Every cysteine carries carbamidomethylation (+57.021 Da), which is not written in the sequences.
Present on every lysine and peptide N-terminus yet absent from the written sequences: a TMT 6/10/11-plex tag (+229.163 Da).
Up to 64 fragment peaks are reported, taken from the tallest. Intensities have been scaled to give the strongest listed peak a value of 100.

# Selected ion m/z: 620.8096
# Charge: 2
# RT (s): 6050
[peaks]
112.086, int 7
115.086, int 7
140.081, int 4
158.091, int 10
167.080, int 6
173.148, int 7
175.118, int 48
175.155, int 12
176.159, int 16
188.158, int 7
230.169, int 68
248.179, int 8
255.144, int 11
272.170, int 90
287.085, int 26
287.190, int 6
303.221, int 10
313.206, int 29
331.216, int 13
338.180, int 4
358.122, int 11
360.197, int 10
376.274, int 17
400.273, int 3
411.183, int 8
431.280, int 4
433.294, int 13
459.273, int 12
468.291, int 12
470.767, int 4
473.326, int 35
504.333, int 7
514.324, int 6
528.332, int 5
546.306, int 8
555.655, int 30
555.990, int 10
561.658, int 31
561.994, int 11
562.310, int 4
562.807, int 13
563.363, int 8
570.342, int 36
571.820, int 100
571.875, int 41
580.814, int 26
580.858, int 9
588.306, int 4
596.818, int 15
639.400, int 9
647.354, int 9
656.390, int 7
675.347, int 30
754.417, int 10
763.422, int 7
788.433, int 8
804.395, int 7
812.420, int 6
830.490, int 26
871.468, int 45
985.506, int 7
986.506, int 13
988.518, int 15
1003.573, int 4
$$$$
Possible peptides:
1. TGASELT[Phospho]PR (near certain, 99%)
PTMs: phosphorylation on T7; Calculated monoisotopic mass: 1239.6063 Da; Backbone bonds with an ion: 7 of 8; Protein: Uncharacterized protein (CHLRE_07g313900v5, A0A2K3DII5); Position in protein: 39-47; Measured neutral mass: 1239.605 Da
Peak assignments:
R-17 immonium: 112.086
y1-17: 158.091
y1: 175.118
cleaved tag: 230.169
y2-17: 255.144
y2: 272.170
a1: 303.221
b1: 331.216
a3: 431.280
b3: 459.273
y4-98: 468.291
b4: 546.306
prec-98^2: 571.820
a5: 647.354
b5: 675.347
b6: 788.433
y8-98: 812.420
b7-98: 871.468

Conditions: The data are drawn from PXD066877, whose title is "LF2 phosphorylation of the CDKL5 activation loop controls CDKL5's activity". Organism of origin: Chlamydomonas reinhardtii. Flagella proteins separated by SDS-PAGE, in-gel trypsin digestion, TMT 6-plex labelling, high-pH reversed-phase fractionation (8 fractions) or Fe-NTA phosphopeptide enrichment; nanoLC C18 on Q Exactive Plus or Orbitrap Fusion. The sample: method: TMT 6-plex, Q Exactive Plus. The digest was prepared with trypsin. Fragmentation method: HCD.